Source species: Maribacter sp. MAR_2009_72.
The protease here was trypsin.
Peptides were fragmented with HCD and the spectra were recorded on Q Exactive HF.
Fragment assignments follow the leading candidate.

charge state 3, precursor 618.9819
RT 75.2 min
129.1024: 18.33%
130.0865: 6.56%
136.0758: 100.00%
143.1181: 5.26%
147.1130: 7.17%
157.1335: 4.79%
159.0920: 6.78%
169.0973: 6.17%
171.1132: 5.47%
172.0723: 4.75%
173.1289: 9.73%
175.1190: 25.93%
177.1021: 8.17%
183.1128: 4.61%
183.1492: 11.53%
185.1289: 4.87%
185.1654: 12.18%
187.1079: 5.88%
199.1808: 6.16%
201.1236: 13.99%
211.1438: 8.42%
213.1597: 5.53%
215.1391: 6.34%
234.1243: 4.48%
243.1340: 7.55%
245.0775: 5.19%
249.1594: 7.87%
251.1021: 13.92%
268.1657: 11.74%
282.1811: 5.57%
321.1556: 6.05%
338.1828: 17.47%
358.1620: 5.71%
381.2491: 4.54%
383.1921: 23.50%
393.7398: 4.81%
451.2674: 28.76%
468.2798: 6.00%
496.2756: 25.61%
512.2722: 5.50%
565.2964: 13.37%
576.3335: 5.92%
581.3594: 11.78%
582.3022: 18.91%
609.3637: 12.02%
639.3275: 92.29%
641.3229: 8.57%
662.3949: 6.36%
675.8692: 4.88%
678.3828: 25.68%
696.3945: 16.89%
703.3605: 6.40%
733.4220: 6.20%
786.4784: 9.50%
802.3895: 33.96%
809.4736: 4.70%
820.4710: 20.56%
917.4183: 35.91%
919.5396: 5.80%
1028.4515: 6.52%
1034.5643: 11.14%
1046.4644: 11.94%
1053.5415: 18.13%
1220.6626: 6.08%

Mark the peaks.
136.0758 is imm(Y) | 143.1181 is internal-AV-CO | 169.0973 is internal-PA | 171.1132 is internal-AV | 173.1289 is internal-IS-CO | 175.1190 is y(1) | 183.1128 is internal-IS-H2O | 183.1492 is a(2) | 201.1236 is internal-IS | 211.1438 is b(2) | 215.1391 is internal-LE-CO | 243.1340 is internal-LE | 245.0775 is internal-ED | 268.1657 is internal-PAV | 282.1811 is b(3) | 321.1556 is y(2)-NH3 | 338.1828 is y(2) | 358.1620 is internal-LED | 381.2491 is b(4) | 383.1921 is internal-PAVD | 451.2674 is y(3) | 468.2798 is a(5) | 496.2756 is b(5) | 582.3022 is y(4) | 609.3637 is b(6) | 639.3275 is y(5) | 678.3828 is b(7)-H2O | 696.3945 is b(7) | 802.3895 is y(6) | 809.4736 is b(8) | 917.4183 is y(7) | 1028.4515 is y(8)-H2O | 1046.4644 is y(8) | 1053.5415 is b(10)

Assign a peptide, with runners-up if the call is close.
IPAVDISLEDYGMLYR (prob. 99%)

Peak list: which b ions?
b2, b3, b4, b5, b6, b7, b8 and b10.

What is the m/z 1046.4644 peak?
m/z 1046.4644 is due to y(8), that is, the last 8 residues (EDYGMLYR), charge 1+.